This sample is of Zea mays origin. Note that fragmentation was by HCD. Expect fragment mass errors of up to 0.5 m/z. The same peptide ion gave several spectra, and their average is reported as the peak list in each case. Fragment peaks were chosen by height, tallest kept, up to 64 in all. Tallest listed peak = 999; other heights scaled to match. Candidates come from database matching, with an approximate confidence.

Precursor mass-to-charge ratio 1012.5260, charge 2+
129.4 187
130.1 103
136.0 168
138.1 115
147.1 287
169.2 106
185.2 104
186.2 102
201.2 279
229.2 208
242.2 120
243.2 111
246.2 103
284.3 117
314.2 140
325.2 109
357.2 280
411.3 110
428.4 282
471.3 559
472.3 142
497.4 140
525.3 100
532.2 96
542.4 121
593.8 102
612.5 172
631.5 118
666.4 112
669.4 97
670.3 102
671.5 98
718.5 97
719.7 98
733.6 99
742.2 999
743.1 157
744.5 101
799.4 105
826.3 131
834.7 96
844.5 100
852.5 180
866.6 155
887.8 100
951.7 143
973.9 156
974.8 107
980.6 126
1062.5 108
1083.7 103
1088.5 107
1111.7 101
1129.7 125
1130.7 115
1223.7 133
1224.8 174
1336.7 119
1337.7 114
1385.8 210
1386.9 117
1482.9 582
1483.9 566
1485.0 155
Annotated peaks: y1 +K 147.1, y5 666.4, y7 +SV 852.5, y8 +V 951.7, y9 +H 1088.5, y12 +PSL 1385.8, y13 +P 1482.9, y13^2 742.2, b2 +DL 229.2, b3 +Q 357.2, b4 +A 428.4, b5 +N 542.4, y1-17 130.1, y2-18 242.2, b4-17 411.3, b5-17 525.3, b7-18 718.5, a2 201.2, immonium Y 136.0, y12 iso1 1386.9, y13 iso1 1483.9
What it could be:
  DLQANPPSLHVSVYNEIK (secure, 99%)
Mods: none
Chemical formula: C90H142N24O29
Theoretical neutral mass: 2023.0375 Da
Backbone bonds with an ion: 10 of 17